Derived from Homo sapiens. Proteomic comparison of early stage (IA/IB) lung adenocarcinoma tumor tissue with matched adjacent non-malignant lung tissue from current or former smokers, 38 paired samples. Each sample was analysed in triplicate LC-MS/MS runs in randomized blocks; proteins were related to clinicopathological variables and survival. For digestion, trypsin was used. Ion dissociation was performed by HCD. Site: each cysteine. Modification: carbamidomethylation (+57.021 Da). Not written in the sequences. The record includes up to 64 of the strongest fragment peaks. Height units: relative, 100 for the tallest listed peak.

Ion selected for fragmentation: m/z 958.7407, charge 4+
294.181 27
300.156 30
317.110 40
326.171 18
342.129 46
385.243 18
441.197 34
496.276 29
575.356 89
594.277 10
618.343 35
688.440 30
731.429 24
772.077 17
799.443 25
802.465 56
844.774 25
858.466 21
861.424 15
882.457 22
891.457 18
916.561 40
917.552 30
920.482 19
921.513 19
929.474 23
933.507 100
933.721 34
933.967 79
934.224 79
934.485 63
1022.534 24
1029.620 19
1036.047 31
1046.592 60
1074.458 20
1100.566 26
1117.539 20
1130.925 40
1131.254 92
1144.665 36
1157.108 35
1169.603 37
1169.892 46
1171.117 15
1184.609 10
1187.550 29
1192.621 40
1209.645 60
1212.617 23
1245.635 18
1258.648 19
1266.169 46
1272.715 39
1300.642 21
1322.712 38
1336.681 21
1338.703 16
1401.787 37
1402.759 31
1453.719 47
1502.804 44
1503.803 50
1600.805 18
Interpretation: VPEDPTQCFLLFANQTEKDIILREDLEELQAR at M+1 (confidence 0.90)
PTMs: only the fixed ones | Molecular formula: C168H268N44O56S | Explained intensity: 36% | Backbone bonds with an ion: 12 of 31 | Protein's organism: Homo sapiens | Order not fixed by the main ion series: P2-E3, P5-F9, N14-Q15, T16-D19, R23-D25, L26-R32
Peak identities: y7 at 858.466, y10 at 1258.648, y13²⁺ at 799.443, y17²⁺ at 1036.047, y19²⁺ at 1157.108, y20²⁺ at 1192.621, y21²⁺ at 1266.169, y22²⁺ at 1322.712, y28³⁺ at 1130.925, y31⁴⁺ at 933.721, b3 at 326.171, b4 at 441.197, b9 at 1074.458, b10 at 1187.550, b11 at 1300.642, b19²⁺ at 1117.539, y5-NH3²⁺ at 300.156, int(PED) at 342.129, y31⁴⁺ isotope at 933.967, y31⁴⁺ 2nd isotope at 934.224, y28³⁺ isotope at 1131.254